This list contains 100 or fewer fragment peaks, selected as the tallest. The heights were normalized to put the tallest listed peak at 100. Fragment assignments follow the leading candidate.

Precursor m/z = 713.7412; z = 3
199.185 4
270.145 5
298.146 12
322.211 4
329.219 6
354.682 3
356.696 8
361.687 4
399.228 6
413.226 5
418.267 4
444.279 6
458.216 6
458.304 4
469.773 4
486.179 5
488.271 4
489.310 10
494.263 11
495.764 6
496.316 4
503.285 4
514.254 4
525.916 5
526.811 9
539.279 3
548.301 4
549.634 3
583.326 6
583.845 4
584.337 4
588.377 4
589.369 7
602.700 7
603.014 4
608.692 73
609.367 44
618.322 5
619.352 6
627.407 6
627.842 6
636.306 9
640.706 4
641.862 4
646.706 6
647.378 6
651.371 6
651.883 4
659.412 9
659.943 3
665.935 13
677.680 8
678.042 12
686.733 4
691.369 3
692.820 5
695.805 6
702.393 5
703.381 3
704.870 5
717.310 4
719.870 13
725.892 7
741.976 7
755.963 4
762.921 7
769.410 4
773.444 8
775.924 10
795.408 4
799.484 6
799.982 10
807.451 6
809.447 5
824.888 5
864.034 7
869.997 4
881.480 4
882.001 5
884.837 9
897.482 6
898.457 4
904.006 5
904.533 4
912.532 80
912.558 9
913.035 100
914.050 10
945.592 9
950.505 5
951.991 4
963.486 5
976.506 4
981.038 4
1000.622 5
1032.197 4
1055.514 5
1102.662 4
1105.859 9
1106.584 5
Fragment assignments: y17(2+) M+1 913.035; y17(2+) 912.532; y17(3+) 608.692; b3-H2O 298.146; y15(2+) M+1 799.982; y5 489.310; y7 659.412; y8 773.444; y14(2+) 741.976; y15(2+) 799.484; y17-NH3(2+) 904.006; b9(2+) 514.254; y6 588.377; y4 418.267
Leading candidate: DSLPEDTRLILLNAVALSAK (0.85); else something unlisted (0.15)
Modified residues: none; Chemical formula: C94H163N25O31; Calculated monoisotopic mass: 2138.1947 Da; Precursor mass error: +3.3 ppm; Cleavages seen: 9 of 19; Neutral mass: 2138.202 Da; Peptide ends: one end was not made by the enzyme; Order not shown by the fragments: D1-L3, P4-E5, T7-L9, L17-K20

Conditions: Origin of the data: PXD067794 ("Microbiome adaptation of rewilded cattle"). Species of origin: Bos taurus. Conditions of this sample: material: feces; setting: rewilded free-ranging herd, forest and coastal foraging; extract: microbial cell protein, in-gel tryptic digest. Peptides were produced with trypsin as the protease. The data come from timsTOF Pro.